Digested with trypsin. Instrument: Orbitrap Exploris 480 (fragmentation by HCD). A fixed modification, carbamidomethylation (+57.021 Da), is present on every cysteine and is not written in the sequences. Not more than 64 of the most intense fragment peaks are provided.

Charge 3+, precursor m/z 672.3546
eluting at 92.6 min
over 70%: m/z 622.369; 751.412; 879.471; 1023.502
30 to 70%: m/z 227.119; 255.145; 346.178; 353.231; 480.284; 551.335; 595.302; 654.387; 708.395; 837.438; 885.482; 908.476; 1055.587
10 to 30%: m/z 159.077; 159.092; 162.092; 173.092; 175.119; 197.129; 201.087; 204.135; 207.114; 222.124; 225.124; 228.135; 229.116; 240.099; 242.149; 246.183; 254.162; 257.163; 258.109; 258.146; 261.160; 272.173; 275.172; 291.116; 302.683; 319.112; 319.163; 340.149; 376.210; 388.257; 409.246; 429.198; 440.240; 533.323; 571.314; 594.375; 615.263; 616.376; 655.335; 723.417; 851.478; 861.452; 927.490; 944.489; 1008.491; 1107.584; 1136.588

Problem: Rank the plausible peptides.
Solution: RPVPTAEQLDAELDAYVK (99%)

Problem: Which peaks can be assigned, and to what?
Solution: 173.092 is TA internal; 197.129 is PV internal; 201.087 is AE internal; 240.099 is EQ-H2O internal; 242.149 is QL internal; 246.183 is y2; 254.162 is b2; 258.109 is EQ internal; 302.683 is b6-H2O²⁺; 353.231 is b3; 376.210 is b7²⁺; 409.246 is y3; 429.198 is LDAE internal; 440.240 is b8²⁺; 480.284 is y4; 533.323 is b5-H2O; 551.335 is b5; 594.375 is a6; 622.369 is b6; 708.395 is y6; 723.417 is a7; 751.412 is b7; 837.438 is y7; 851.478 is a8; 879.471 is b8; 908.476 is y8; 1023.502 is y9; 1107.584 is b10; 1136.588 is y10

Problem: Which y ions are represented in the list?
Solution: y2, y3, y4, y6, y7, y8, y9 and y10.